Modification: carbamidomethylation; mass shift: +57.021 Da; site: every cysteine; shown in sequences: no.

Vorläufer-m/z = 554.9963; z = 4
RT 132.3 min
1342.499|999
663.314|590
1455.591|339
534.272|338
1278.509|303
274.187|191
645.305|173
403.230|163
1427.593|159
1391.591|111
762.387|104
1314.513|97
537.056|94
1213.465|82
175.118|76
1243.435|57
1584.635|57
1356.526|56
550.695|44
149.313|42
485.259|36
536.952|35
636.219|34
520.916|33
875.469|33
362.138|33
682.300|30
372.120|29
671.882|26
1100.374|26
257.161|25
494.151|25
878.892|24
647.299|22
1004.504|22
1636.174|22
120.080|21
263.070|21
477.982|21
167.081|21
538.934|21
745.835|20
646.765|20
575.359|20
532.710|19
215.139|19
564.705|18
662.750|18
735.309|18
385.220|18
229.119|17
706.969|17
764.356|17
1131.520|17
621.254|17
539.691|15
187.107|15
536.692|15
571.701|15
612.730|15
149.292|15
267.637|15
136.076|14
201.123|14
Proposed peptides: {"VDM(ox)VDDEELLELVEMEVR, carrying a calcium ion in place of two protons (+37.947 Da) at an undetermined site": "90%"}
Protein's organism: Staphylococcus aureus
Observed mass: 2215.956 Da
Identified fragments:
1342.499|999 [b11+]
663.314|590 [y5+]
1455.591|339 [b12+]
534.272|338 [y4+]
1278.509|303 [b11-CH4SO+]
274.187|191 [y2+]
645.305|173 [y5-H2O+]
403.230|163 [y3+]
1427.593|159 [a12+]
1391.591|111 [b12-CH4SO+]
762.387|104 [y6+]
1314.513|97 [a11+]
537.056|94 [?]
1213.465|82 [b10+]
175.118|76 [y1+]
1243.435|57 [?]
1584.635|57 [?]
1356.526|56 [?]
550.695|44 [?]
149.313|42 [?]
485.259|36 [EELL internal]
536.952|35 [?]
636.219|34 [?]
520.916|33 [?]
875.469|33 [y7+]
362.138|33 [b3+]
682.300|30 [?]
372.120|29 [?]
671.882|26 [?]
1100.374|26 [b9+]
257.161|25 [y2-NH3+]
494.151|25 [?]
878.892|24 [y14++]
647.299|22 [?]
1004.504|22 [y8+]
1636.174|22 [?]
120.080|21 [?]
263.070|21 [DM(ox) internal]
477.982|21 [?]
167.081|21 [?]
538.934|21 [?]
745.835|20 [?]
646.765|20 [?]
575.359|20 [?]
532.710|19 [?]
215.139|19 [?]
564.705|18 [?]
662.750|18 [?]
735.309|18 [?]
385.220|18 [y3-H2O+]
229.119|17 [VE internal]
706.969|17 [?]
764.356|17 [?]
1131.520|17 [?]
621.254|17 [?]
539.691|15 [?]
187.107|15 [a2+]
536.692|15 [?]
571.701|15 [?]
612.730|15 [?]
149.292|15 [?]
267.637|15 [y4++]
136.076|14 [?]
201.123|14 [VE-CO internal]

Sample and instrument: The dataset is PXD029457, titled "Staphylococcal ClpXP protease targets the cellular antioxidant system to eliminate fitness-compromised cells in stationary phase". The sample was sourced from Staphylococcus aureus. Digestion was done with trypsin. Spectra from Orbitrap Fusion Lumos.